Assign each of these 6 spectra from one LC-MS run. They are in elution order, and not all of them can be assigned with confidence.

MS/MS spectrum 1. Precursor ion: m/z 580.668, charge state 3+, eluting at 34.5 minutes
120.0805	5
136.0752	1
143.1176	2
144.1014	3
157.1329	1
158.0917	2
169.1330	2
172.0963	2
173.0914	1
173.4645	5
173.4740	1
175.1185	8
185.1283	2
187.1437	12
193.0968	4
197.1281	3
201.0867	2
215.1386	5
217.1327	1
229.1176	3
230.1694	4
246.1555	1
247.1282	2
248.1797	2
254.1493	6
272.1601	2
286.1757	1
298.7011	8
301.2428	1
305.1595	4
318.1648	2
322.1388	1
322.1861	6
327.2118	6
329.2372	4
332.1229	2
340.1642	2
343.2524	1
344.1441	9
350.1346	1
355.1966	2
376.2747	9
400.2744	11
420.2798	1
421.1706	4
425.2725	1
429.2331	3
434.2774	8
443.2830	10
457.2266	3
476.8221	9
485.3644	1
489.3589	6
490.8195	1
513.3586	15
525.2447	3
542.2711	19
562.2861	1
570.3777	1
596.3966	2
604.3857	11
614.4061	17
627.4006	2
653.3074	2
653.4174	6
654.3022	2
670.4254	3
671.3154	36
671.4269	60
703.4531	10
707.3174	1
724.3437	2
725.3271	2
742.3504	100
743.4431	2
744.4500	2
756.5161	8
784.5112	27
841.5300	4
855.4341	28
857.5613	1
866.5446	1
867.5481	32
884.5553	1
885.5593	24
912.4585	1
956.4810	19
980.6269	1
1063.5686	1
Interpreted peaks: none
Putative peptide: unknown

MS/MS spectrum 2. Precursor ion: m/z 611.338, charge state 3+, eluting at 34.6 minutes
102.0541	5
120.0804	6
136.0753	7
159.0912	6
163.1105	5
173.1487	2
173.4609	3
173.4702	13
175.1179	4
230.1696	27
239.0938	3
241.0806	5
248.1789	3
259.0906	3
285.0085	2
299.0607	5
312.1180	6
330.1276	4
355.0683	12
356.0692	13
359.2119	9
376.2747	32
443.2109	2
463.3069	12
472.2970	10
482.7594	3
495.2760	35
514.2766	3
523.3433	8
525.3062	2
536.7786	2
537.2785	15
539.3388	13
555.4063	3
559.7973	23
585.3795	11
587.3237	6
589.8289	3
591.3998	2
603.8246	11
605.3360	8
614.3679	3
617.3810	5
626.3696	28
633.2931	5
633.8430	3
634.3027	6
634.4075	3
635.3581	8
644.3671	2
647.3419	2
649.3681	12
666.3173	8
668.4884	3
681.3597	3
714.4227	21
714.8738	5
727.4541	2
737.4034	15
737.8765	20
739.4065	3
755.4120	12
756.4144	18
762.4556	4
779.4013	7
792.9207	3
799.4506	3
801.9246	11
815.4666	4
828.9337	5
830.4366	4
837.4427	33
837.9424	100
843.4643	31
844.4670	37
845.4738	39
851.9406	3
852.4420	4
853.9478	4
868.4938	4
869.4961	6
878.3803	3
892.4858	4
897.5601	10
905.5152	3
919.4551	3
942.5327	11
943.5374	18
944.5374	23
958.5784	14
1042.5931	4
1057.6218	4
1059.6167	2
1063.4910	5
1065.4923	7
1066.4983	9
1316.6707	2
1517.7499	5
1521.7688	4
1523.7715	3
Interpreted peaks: none
Putative peptide: unidentified

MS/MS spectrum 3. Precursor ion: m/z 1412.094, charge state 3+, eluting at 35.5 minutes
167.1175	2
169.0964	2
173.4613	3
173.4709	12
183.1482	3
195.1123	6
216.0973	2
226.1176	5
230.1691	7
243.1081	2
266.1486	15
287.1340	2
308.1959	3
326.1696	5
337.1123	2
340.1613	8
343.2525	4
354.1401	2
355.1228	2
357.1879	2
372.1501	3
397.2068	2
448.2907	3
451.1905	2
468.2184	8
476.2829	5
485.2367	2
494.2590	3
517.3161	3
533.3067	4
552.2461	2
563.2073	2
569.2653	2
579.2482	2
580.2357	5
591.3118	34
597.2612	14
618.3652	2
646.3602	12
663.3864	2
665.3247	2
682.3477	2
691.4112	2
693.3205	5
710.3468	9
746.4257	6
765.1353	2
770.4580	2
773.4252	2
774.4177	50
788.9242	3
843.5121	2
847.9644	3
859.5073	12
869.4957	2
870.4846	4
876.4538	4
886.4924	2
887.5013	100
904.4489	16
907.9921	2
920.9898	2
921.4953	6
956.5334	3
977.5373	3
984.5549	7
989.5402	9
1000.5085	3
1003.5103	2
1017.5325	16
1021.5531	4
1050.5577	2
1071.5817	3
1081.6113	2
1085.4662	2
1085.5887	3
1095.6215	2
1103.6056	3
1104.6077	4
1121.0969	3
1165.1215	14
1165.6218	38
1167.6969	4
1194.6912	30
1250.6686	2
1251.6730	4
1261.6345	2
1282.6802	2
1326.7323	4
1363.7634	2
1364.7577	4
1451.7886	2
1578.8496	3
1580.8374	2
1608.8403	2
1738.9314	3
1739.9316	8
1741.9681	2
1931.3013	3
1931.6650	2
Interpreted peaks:
* 1326.7323 = y10
* 1738.9314 = y14
* 1165.1215 = y20++
* 343.2525 = b1
* 517.3161 = b3
* 646.3602 = b4
* 774.4177 = b5
* 887.5013 = b6
* 984.5549 = b7
* 1081.6113 = b8
* 1194.6912 = b9
* 869.4957 = b6-H2O
* 618.3652 = a4
* 746.4257 = a5
* 859.5073 = a6
* 216.0973 = int SGA
* 266.1486 = int PPA
* 287.1340 = int SGAA
* 308.1959 = int LPP
* 326.1696 = int PID
* 340.1613 = int PQN
* 354.1401 = int NQE-H2O
* 372.1501 = int NQE
* 397.2068 = int APID
* 468.2184 = int PQNQ
* 476.2829 = int PPAPI
* 485.2367 = int NQEL
* 494.2590 = int PAPID
* 533.3067 = int PPLPQ
* 591.3118 = int PPAPID
* 597.2612 = int PQNQE
* 691.4112 = int K(tmt)WF
* 710.3468 = int PQNQEL
* 770.4580 = int PSIDK(tmt)
* 956.5334 = int PSIDK(tmt)W
* 230.1691 = whole tag
* 1165.6218 = y20++ M+1
* 1739.9316 = y14 M+1
Putative peptide: (tmt)-ISSEQLPPLPQNQELPPAPIDPSIDK(tmt)WFFISGAAA via the M+2 peak
Posterior probability: 0.85
Molecular formula: C191[13C]8H305N43[15N]2O56

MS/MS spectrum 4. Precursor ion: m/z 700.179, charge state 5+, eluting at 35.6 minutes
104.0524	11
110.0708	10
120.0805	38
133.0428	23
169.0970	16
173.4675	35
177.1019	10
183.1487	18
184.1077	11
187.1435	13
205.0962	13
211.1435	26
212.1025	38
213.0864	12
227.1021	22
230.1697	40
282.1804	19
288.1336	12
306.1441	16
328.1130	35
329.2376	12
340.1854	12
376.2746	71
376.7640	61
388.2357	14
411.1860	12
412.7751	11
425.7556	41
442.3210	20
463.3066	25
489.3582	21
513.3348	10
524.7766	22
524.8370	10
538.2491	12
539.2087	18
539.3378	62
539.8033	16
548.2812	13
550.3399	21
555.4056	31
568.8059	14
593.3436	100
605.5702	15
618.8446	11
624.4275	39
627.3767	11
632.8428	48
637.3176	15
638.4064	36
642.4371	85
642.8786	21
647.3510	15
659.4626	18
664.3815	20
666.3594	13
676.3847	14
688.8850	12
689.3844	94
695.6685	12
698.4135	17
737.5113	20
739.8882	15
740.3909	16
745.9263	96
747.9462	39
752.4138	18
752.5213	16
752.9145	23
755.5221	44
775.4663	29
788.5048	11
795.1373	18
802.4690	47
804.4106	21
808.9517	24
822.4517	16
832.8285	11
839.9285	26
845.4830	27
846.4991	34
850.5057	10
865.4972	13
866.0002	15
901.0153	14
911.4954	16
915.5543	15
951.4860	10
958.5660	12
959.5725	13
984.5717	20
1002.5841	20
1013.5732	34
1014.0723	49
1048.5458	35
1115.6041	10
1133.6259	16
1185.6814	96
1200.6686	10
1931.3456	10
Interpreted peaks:
* 376.2746 = y1
* 539.3378 = y2
* 638.4064 = y3
* 775.4663 = y4
* 388.2357 = y4++
* 846.4991 = y5
* 1185.6814 = y8
* 593.3436 = y8++
* 642.8786 = y9++
* 747.9462 = y11++
* 911.4954 = y14++
* 329.2376 = b1
* 442.3210 = b2
* 555.4056 = b3
* 642.4371 = b4
* 755.5221 = b5
* 915.5543 = b6
* 1002.5841 = b7
* 1133.6259 = b8
* 624.4275 = b4-H2O
* 737.5113 = b5-H2O
* 984.5717 = b7-H2O
* 1115.6041 = b8-H2O
* 328.1130 = int PDD
* 340.1854 = int PEI
* 538.2491 = int PDDPL
* 539.2087 = int PNPDD
* 548.2812 = int PEIAH
* 637.3176 = int PDDPLV
* 647.3510 = int PEIAHV
* 104.0524 = imm. M
* 110.0708 = imm. H
* 133.0428 = imm. C(cam)
* 230.1697 = whole tag
Putative peptide: (tmt)-VLLSIC(cam)SMLTDPNPDDPLVPEIAHVYK(tmt) via the M+2 peak
Posterior probability: 0.98
Molecular formula: C152[13C]8H258N34[15N]2O46S2

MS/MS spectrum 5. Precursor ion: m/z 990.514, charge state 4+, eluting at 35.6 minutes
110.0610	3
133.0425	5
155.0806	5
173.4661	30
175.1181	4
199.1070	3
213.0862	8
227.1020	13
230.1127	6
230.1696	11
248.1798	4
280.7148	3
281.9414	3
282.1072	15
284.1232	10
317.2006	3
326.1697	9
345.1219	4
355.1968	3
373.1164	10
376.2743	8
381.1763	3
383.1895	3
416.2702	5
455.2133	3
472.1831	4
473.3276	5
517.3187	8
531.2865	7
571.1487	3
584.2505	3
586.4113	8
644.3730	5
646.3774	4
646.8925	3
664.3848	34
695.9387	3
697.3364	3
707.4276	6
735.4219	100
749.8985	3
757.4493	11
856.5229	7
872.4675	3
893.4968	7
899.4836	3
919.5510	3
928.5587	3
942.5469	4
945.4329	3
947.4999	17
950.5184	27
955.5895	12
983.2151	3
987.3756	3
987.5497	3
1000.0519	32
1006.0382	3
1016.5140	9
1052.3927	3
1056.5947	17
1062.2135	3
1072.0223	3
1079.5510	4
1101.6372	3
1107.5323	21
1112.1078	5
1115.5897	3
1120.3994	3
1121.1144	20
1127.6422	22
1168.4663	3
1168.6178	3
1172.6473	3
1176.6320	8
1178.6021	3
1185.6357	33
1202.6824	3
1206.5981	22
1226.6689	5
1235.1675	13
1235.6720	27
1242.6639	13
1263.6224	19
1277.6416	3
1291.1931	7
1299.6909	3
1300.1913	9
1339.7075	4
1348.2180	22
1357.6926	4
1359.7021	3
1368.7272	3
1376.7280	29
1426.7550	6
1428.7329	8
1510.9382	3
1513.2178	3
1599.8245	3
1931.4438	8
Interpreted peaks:
* 175.1181 = y1
* 531.2865 = y4
* 644.3730 = y5
* 757.4493 = y6
* 856.5229 = y7
* 955.5895 = y8
* 1127.6422 = y10
* 1242.6639 = y11
* 1357.6926 = y12
* 1428.7329 = y13
* 893.4968 = y14++
* 950.5184 = y15++
* 1000.0519 = y16++
* 1056.5947 = y17++
* 1121.1144 = y18++
* 1185.6357 = y19++
* 1235.1675 = y20++
* 1299.6909 = y21++
* 1348.2180 = y22++
* 1376.7280 = y23++
* 317.2006 = b1
* 416.2702 = b2
* 517.3187 = b3
* 664.3848 = b4
* 735.4219 = b5
* 947.4999 = b7
* 1107.5323 = b8
* 1206.5981 = b9
* 1263.6224 = b10
* 1112.1078 = y18-H2O++
* 1176.6320 = y19-H2O++
* 646.3774 = b4-H2O
* 707.4276 = a5
* 1178.6021 = a9
* 155.0806 = int GP
* 199.1070 = int PE-CO
* 213.0862 = int PD
* 227.1020 = int PE
* 284.1232 = int APD
* 326.1697 = int PEV
* 373.1164 = int PDC(cam)
* 383.1895 = int VGPE
* 455.2133 = int PEVE
* 472.1831 = int PDC(cam)V
* 584.2505 = int PEVEE
* 697.3364 = int PEVEEI
* 133.0425 = imm. C(cam)
* 230.1696 = whole tag
* 1235.6720 = y20++ M+1
* 1300.1913 = y21++ M+1
Putative peptide: (tmt)-SVTFAPDC(cam)VGPEVEEIVNK(tmt)ADN(deam)GDVVLLENLR via the M+1 peak
Posterior probability: 0.90
Molecular formula: C167[13C]8H283N41[15N]2O58S

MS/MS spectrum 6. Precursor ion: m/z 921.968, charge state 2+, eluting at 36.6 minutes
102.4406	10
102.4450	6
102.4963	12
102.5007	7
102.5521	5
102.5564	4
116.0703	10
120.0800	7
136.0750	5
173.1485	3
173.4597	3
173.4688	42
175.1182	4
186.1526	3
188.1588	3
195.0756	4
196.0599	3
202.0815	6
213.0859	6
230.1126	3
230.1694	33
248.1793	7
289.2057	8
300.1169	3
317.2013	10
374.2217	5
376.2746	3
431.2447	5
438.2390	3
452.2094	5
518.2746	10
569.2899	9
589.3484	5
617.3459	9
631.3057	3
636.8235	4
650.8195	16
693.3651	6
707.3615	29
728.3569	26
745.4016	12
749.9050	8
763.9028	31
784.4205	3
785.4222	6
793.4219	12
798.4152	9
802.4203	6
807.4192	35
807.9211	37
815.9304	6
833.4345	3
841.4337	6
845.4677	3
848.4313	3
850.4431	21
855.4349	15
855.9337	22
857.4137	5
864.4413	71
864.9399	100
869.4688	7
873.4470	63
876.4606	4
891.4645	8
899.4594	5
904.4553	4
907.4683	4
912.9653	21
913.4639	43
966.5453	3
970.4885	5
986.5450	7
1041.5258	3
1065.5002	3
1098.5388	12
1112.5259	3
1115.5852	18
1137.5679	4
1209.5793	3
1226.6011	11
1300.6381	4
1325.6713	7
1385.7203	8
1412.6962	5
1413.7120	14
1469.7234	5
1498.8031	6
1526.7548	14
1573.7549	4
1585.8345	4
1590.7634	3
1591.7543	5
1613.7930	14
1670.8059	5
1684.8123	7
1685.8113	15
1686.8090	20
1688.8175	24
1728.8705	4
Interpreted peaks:
* 116.0703 = y1
* 230.1126 = y2
* 857.4137 = y7
* 970.4885 = y8
* 1041.5258 = y9
* 1098.5388 = y10
* 1226.6011 = y11
* 1325.6713 = y12
* 1412.6962 = y13
* 1469.7234 = y14
* 1526.7548 = y15
* 317.2013 = b1
* 374.2217 = b2
* 431.2447 = b3
* 518.2746 = b4
* 617.3459 = b5
* 745.4016 = b6
* 802.4203 = b7
* 873.4470 = b8
* 986.5450 = b9
* 1137.5679 = b10
* 1300.6381 = b11
* 1413.7120 = b12
* 213.0859 = y2-NH3
* 300.1169 = y3-NH3
* 1209.5793 = y11-NH3
* 784.4205 = b7-H2O
* 289.2057 = a1
* 589.3484 = a5
* 845.4677 = a8
* 1385.7203 = a12
* 912.9653 = precursor-H2O++
* 913.4639 = precursor-NH3++
* 202.0815 = int GGS
* 136.0750 = imm. Y
* 230.1694 = whole tag
Putative peptide: (tmt)-SGGSVQGAIEYLLSNP, carrying a sodium ion in place of a proton (+21.982 Da) at an undetermined site
Posterior probability: 0.90

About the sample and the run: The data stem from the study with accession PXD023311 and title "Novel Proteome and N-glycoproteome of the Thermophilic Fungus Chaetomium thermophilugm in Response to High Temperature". The biological material was derived from Thermochaetoides thermophila. Experimental condition: strain: CGMCC 3.17990; material: mycelium; medium: CCM medium; time: 3 days growth; temperature: 30, 50 and 55 °C mixed in one TMT set; fraction: 11. The protein sample was treated with trypsin for digestion. These are HCD spectra acquired on Q Exactive Plus.